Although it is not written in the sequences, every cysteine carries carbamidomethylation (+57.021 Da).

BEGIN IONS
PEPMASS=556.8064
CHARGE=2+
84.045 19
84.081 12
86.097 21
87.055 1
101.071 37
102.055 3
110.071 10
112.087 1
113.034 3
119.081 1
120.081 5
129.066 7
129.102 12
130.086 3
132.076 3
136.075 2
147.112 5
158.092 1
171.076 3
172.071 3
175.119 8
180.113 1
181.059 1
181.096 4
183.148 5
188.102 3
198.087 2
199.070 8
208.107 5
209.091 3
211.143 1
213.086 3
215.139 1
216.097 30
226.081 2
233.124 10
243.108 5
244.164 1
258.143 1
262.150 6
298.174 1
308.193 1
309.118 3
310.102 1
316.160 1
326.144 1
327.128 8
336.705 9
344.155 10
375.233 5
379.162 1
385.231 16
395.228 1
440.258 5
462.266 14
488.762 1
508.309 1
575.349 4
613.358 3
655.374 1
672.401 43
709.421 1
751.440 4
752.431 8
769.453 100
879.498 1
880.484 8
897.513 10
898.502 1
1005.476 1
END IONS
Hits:
1) TNQPPISLSR, secure
PTMs: none
Molecular formula: C47H81N15O16
Error: -0.3 ppm
Cleavages seen: 8 of 9
Protein's organism: Aedes aegypti
Measured neutral mass: 1111.598 Da
Matched peaks: 175.119 y1+ | 262.150 y2+ | 375.233 y3+ | 462.266 y4+ | 575.349 y5+ | 672.401 y6+ | 336.705 y6++ | 769.453 y7+ | 385.231 y7++ | 897.513 y8+ | 216.097 b2+ | 344.155 b3+ | 158.092 y1-NH3+ | 655.374 y6-NH3+ | 751.440 y7-H2O+ | 752.431 y7-NH3+ | 879.498 y8-H2O+ | 880.484 y8-NH3+ | 440.258 y8-H2O++ | 198.087 b2-H2O+ | 199.070 b2-NH3+ | 326.144 b3-H2O+ | 327.128 b3-NH3+ | 188.102 a2+ | 316.160 a3+ | 183.148 int(PI-CO) | 211.143 int(PI) | 243.108 int(NQ) | 298.174 int(PIS) | 395.228 int(PPIS) | 508.309 int(PPISL) | 84.045 Q-NH3 immonium | 86.097 L/I immonium | 87.055 N immonium | 101.071 Q immonium | 112.087 R-NH3 immonium

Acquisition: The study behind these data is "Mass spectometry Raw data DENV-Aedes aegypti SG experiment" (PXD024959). Species listed for the study: Aedes aegypti and Dengue virus. The enzyme used for digestion was trypsin.